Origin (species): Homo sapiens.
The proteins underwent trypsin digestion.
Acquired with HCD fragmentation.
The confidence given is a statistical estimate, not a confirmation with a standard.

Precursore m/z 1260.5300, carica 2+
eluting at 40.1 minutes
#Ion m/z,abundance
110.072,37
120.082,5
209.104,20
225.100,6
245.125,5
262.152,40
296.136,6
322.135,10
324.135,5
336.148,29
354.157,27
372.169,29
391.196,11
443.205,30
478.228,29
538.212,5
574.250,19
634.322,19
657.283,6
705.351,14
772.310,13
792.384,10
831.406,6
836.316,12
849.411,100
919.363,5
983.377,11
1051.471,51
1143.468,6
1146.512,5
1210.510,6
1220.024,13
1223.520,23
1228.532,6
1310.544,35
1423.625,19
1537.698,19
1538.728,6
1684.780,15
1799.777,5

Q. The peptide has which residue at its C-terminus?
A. Arginine (R)

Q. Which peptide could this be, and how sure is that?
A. FSHAMM(ox)DFNLSGDSDGSAGVSESR
Match confidence: very likely
Lower-ranked matches: FSHAM(ox)MDFNLSGDSDGSAGVSESR (long shot)

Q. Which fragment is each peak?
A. 110.072 H immonium; 120.082 F immonium; 209.104 HA internal; 225.100 SH internal; 245.125 y2-NH3; 262.152 y2; 296.136 SHA internal; 354.157 b3-H2O; 372.169 b3; 391.196 y3; 443.205 b4; 478.228 y4; 574.250 b5; 634.322 y6; 657.283 b6-CH4SO; 705.351 y7; 772.310 b7-CH4SO; 792.384 y8; 831.406 y9-H2O; 836.316 b7; 849.411 y9; 983.377 b8; 1051.471 y11; 1143.468 y22(2+); 1146.512 b10-CH4SO; 1210.510 b10; 1223.520 y13; 1228.532 precursor-CH4SO(2+); 1310.544 y14; 1423.625 y15; 1537.698 y16; 1799.777 y18

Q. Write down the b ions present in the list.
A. b3, b4, b5, b7, b8 and b10.

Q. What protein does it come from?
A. Transcription factor SOX-5 (SOX5, P35711), residues 518 to 541.

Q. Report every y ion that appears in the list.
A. y2, y3, y4, y6, y7, y8, y9, y11, y13, y14, y15, y16, y18 and y22.

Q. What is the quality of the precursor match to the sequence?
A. The calculated m/z equals 1260.5237; accordingly, the error equals +5.0 ppm.